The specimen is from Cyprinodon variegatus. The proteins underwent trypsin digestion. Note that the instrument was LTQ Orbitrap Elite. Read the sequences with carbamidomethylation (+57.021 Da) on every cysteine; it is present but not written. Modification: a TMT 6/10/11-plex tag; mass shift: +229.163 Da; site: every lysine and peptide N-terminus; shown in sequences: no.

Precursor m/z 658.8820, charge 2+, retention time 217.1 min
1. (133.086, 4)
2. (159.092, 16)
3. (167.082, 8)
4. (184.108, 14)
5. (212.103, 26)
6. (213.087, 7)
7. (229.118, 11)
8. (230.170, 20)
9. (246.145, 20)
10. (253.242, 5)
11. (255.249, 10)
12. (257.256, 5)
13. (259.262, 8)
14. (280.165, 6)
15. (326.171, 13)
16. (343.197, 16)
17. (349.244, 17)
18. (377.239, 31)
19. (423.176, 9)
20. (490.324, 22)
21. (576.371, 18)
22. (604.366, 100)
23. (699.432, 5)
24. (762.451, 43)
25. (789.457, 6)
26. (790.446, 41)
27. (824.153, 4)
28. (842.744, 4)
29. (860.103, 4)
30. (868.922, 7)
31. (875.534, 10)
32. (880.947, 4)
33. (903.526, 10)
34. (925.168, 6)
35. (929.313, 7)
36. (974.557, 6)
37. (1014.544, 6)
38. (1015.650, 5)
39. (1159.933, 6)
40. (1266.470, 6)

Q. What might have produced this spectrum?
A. FLNWLAPNL
Match confidence: confident

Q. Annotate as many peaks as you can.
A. 246.145 -> y2; 343.197 -> y3; 377.239 -> b1; 490.324 -> b2; 604.366 -> b3; 790.446 -> b4; 903.526 -> b5; 974.557 -> b6; 229.118 -> y2-NH3; 326.171 -> y3-NH3; 349.244 -> a1; 576.371 -> a3; 762.451 -> a4; 875.534 -> a5; 184.108 -> internal PN-CO; 212.103 -> internal PN; 159.092 -> immonium W; 230.170 -> cleaved tag

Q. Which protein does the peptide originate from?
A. Mitochondrial carnitine/acylcarnitine carrier protein (A0A3Q2CPA1), residues 293 to 301; it is shared, with other genes numbering 1.